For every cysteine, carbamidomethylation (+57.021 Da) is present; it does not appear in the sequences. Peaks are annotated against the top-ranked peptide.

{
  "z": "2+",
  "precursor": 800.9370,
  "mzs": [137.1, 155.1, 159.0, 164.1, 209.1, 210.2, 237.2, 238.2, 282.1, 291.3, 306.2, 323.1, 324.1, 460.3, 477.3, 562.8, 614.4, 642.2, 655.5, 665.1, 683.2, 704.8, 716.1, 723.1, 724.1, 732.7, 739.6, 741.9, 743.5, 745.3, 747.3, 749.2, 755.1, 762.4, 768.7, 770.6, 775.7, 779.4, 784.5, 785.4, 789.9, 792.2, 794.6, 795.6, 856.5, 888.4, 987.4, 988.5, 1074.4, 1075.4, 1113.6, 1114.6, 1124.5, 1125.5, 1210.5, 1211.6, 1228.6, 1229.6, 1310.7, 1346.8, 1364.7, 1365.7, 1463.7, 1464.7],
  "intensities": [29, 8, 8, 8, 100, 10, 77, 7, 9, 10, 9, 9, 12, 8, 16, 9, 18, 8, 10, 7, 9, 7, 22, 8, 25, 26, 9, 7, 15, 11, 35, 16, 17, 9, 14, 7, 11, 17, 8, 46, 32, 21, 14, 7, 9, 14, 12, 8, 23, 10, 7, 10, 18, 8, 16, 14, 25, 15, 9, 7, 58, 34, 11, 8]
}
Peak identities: y1-H2O = 137.1; y1 = 155.1; immonium W = 159.0; a2 = 209.1; b2 = 237.2; y2 = 291.3; y3 = 477.3; b9(2+) = 562.8; y4 = 614.4; y10(2+) = 683.2; y11(2+) = 732.7; y5 = 743.5; b6 = 745.3; parent-H2O(2+) = 792.2; y6 = 856.5; b8 = 987.4; b8 M+1 = 988.5; y8 = 1113.6; b9 = 1124.5; b9 M+1 = 1125.5; y9 = 1228.6; y9 M+1 = 1229.6; b10 = 1310.7; y10-H2O = 1346.8; y10 = 1364.7; y10 M+1 = 1365.7; y11 = 1463.7; y11 M+1 = 1464.7
Putative IDs:
* HVK(+8.01)DEQIEHWK(+8.01)K(+8.01) 99%
Mods: a heavy SILAC label on K3, a heavy SILAC label on K11 and a heavy SILAC label on K12; Formula: C53[13C]18H109N15[15N]6O20; Monoisotopic mass: 1599.8584 Da; Mass error: +0.7 ppm; Taxon: Homo sapiens; Order not fixed by the main ion series: E5-Q6

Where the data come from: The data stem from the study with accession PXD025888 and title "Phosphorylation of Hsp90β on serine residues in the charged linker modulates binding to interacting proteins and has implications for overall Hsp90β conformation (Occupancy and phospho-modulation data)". The sample analysed here came from Homo sapiens. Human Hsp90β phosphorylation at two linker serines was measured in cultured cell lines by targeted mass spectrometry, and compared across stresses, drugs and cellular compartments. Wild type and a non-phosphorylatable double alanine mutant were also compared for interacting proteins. MS/MS acquired on Orbitrap Fusion. Low-resolution MS/MS; allow 0.5 m/z on fragment masses.